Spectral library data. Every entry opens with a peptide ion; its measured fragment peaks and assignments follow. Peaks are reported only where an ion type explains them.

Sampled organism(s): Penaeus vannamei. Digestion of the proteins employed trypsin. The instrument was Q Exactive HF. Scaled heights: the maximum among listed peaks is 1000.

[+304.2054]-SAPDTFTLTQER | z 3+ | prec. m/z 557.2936
[175.119, 840](y1)  [304.163, 163](y2)  [392.241, 672](b1)  [432.218, 191](y3)
[435.287, 175](a2)  [445.270, 334](b2-H2O)  [463.281, 1000](b2)  [533.268, 819](y4)
[646.352, 567](y5)  [675.359, 507](b4)  [747.401, 793](y6)  [758.401, 308](b5-H2O)
[776.408, 315](b5)  [894.463, 210](y7)
Assignment confidence: high, 99%

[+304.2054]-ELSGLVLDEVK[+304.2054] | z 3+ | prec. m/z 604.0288
[102.055, 88](imm(E))  [201.125, 78](internal LS)  [229.119, 164](internal LD)  [245.076, 125](internal DE)
[305.209, 193](whole tag)  [328.186, 66](internal VLD)  [358.160, 91](internal LDE)  [434.253, 252](b1)
[451.316, 1000](y1)  [547.337, 137](b2)  [550.385, 306](y2)  [634.370, 67](b3)
[673.383, 63](b4-H2O)  [679.427, 138](y3)  [691.392, 583](b4)  [776.478, 135](a5)
[794.456, 244](y4)  [804.475, 756](b5)  [903.546, 405](b6)  [907.538, 118](y5)
[1131.665, 52](b8)
Assignment confidence: high, 99%

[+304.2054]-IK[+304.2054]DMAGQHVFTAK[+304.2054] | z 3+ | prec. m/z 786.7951
[110.072, 783](imm(H))  [418.294, 262](b1)  [451.314, 1000](y1)  [483.315, 168](b3++)
[522.353, 117](y2)  [623.396, 149](y3)  [676.894, 268](b7++)  [745.424, 395](b8++)
[770.472, 392](y4)  [794.959, 140](b9++)
Assignment confidence: high, 99%

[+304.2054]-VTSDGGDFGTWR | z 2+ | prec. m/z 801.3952
[112.087, 76](imm(R-NH3))  [158.092, 67](y1-NH3)  [159.091, 146](imm(W))  [175.119, 498](y1)
[344.169, 72](y2-NH3)  [361.195, 64](y2)  [404.276, 1000](b1)  [487.314, 121](b2-H2O)
[505.323, 142](b2)  [519.263, 65](y4)  [666.336, 688](y5)  [707.387, 165](b4)
[792.391, 97](precursor-H2O++)  [895.404, 447](y8)  [936.456, 163](b7)  [1010.432, 88](y9)
[1097.462, 123](y10)  [1198.512, 436](y11)
Assignment confidence: high, 99%